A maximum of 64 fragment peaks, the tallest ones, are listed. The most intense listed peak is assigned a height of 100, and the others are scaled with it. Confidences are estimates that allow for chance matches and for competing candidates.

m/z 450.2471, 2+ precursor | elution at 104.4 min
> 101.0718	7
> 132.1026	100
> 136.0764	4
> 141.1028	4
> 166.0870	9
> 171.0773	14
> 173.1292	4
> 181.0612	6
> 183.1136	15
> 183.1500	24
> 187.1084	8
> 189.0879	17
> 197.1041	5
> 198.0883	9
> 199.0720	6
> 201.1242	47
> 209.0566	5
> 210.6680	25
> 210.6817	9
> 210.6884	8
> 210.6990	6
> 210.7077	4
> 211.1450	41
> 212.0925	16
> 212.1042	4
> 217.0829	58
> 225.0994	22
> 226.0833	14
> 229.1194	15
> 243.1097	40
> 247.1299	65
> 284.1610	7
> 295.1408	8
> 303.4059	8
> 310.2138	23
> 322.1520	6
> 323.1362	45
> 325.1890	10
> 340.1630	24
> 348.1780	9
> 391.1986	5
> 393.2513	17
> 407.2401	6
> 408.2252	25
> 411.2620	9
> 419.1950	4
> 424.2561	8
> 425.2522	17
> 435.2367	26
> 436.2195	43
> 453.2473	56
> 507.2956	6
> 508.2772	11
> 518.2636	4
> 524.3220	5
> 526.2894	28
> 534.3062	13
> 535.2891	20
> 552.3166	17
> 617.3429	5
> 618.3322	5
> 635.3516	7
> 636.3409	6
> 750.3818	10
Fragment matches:
y1 +L	132.1026
y2 +D	247.1299
y3 +T	348.1780
b2 +QN	243.1097
b3 +P	340.1630
b4 +L	453.2473
b5 +V	552.3166
y2-H2O	229.1194
b2-H2O	225.0994
b2-NH3	226.0833
b3-H2O	322.1520
b3-NH3	323.1362
b4-H2O	435.2367
b4-NH3	436.2195
b5-H2O	534.3062
b5-NH3	535.2891
b6-H2O	635.3516
b6-NH3	636.3409
b7-H2O	750.3818
a1	101.0718
a4	425.2522
a5	524.3220
internal-VT-CO	173.1292
internal-VT-H2O	183.1136
internal-PL-CO	183.1500
internal-TD-CO	189.0879
internal-TD-H2O	199.0720
internal-VT	201.1242
internal-PL	211.1450
internal-NP	212.1042
internal-TD	217.0829
internal-PLV	310.2138
internal-NPL	325.1890
internal-PLVT	411.2620
internal-NPLV	424.2561
internal-PLVTD	526.2894
Shortlist:
1. QNPLVTDL	99%
PTMs: none
Theoretical neutral mass: 898.4760 Da
Error: +4.1 ppm
Source protein: Malate dehydrogenase, mitochondrial (Mdh2, Q9VEB1)
Position in protein: 46-53
Protein's organism: Drosophila melanogaster
Order not shown by the fragments: Q1-N2

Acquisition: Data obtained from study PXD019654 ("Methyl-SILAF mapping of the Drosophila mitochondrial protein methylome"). The biological source of the sample is Drosophila melanogaster. The digestion used trypsin. Dissociation method: HCD.